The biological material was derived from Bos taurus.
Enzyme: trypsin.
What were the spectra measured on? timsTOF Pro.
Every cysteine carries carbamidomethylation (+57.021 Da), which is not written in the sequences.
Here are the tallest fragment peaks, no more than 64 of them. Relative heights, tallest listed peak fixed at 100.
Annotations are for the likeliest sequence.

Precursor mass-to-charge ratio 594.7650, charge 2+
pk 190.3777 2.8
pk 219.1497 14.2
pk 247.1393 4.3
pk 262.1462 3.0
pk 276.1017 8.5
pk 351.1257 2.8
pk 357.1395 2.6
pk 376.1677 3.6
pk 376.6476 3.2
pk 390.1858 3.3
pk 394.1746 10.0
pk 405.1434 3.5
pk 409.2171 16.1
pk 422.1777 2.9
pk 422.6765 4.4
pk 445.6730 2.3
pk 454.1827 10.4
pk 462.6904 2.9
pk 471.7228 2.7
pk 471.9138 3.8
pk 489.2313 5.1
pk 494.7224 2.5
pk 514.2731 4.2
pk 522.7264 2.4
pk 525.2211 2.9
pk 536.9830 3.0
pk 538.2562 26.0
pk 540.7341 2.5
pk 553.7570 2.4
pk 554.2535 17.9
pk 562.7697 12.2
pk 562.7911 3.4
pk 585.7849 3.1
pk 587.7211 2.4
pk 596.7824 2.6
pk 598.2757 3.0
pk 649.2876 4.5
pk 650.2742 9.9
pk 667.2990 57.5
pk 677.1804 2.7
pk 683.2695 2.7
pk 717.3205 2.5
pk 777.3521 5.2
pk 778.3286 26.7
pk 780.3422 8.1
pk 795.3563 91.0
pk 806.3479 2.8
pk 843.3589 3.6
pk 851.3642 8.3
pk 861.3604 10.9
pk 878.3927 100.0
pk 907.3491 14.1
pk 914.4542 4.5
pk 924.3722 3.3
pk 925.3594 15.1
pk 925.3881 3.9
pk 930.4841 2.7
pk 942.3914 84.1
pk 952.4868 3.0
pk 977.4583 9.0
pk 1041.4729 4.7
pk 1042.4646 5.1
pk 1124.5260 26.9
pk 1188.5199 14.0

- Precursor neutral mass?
  M = (m/z − 1.00728) × 2 = 1187.515 Da.

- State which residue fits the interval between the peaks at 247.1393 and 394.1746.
  A residue mass of 147.0354, that of methionine (M) with oxidation, matches the observed gap of 147.0353.

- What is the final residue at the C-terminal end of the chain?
  R, that is, arginine.

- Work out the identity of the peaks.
  - 262.1462: y2
- 409.2171: y3
- 538.2562: y4
- 667.2990: y5
- 795.3563: y6
- 942.3914: y7
- 1041.4729: y8
- 247.1393: b2
- 394.1746: b3
- 649.2876: y5-H2O
- 650.2742: y5-NH3
- 777.3521: y6-H2O
- 778.3286: y6-NH3
- 878.3927: y7-CH4SO
- 924.3722: y7-H2O
- 925.3594: y7-NH3
- 462.6904: y7-H2O^2
- 977.4583: y8-CH4SO
- 376.1677: b3-H2O
- 219.1497: a2
- 562.7697: p-CH4SO^2
- 1188.5199: p
- 405.1434: int M[Oxidation]QE

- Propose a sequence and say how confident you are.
  FVM[Oxidation]QEEFSR
Reliability: 0.99

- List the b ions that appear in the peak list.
  b2 and b3.

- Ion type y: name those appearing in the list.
  y2, y3, y4, y5, y6, y7 and y8.

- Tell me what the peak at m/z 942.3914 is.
  At m/z 942.3914: y7, corresponding to the last 7 residues (MQEEFSR), charge 1+.